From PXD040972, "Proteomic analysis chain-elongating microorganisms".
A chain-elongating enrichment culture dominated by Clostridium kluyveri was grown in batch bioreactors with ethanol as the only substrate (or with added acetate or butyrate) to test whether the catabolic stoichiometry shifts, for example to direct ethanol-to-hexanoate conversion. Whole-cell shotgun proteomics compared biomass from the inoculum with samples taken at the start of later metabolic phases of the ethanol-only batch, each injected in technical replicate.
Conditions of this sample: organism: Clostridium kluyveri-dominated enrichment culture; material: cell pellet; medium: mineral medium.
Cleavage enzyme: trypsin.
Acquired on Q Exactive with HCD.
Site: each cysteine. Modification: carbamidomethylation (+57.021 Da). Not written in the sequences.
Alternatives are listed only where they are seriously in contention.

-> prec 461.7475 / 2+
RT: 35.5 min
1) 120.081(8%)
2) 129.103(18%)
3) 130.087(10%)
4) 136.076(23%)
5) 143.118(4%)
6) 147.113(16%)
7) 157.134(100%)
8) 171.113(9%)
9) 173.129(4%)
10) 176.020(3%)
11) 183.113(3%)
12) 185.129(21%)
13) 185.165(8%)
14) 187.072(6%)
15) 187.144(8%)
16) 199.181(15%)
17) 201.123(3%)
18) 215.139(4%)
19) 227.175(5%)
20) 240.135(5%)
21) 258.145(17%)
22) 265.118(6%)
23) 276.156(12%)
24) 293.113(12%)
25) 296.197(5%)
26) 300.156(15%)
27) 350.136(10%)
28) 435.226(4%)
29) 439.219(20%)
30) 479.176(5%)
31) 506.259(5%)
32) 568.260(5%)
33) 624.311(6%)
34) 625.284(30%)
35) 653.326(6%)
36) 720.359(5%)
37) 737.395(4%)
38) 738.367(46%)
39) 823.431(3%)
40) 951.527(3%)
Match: AILGEYEK
Match confidence: 0.99
Modifications: none
Molecular formula: C42H67N9O14
Explained peaks:
  129.10 y1-H2O
  130.09 y1-NH3
  136.08 imm. Y
  143.12 LG-CO internal
  147.11 y1
  157.13 a2
  171.11 LG internal
  185.13 b2
  187.07 GE internal
  199.18 IL-CO internal
  227.18 IL internal
  258.15 y2-H2O
  265.12 EY-CO internal
  276.16 y2
  293.11 EY internal
  300.16 LGE internal
  350.14 GEY internal
  439.22 y3
  479.18 GEYE internal
  568.26 y4
  625.28 y5
  720.36 y6-H2O
  738.37 y6